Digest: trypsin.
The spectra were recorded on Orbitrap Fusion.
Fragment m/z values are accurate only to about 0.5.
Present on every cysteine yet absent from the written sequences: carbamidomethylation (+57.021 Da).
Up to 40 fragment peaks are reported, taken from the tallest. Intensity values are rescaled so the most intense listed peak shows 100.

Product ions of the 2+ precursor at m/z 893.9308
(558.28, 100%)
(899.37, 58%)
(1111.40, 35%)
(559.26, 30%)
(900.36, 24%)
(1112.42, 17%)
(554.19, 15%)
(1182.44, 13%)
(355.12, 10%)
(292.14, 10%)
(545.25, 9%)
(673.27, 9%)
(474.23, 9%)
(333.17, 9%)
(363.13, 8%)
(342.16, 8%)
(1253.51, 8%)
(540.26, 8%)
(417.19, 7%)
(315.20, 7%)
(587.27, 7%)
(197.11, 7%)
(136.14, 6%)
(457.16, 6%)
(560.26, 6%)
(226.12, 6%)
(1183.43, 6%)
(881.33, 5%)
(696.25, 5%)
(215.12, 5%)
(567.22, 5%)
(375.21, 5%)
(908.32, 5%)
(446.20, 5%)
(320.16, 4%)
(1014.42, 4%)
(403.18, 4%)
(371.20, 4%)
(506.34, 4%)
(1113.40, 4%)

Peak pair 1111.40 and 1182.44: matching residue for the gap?
They sit 71.04 apart, and that matches alanine (A) (residue mass 71.04).

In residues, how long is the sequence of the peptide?
Residue count: 17.

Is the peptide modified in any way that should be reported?
No, there is none to report.

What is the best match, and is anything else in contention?
#1 LTVGYAAPDPEDPQEGK, 0.99

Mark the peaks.
333.17 [y3], 558.28 [y5], 673.27 [y6], 899.37 [y8], 1014.42 [y9], 1111.40 [y10], 1182.44 [y11], 1253.51 [y12], 215.12 [b2], 371.20 [b4], 315.20 [y3-18], 540.26 [y5-18], 881.33 [y8-18], 197.11 [b2-18], 587.27 [b6-18], 506.34 [a5], 136.14 [imm. Y], 559.26 [y5 M+1], 900.36 [y8 M+1], 1112.42 [y10 M+1], 1183.43 [y11 M+1]

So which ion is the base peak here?
The ion y5 gives the peak at m/z 558.28; it corresponds to the last 5 residues (PQEGK), charge 1+.

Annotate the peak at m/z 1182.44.
m/z: 1182.44 | Ion: y11 | Description: the last 11 residues (APDPEDPQEGK), charge 1+

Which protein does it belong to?
Carbohydrate-selective porin OprB (Tery_4465, Q10WC2), residues 367 to 383.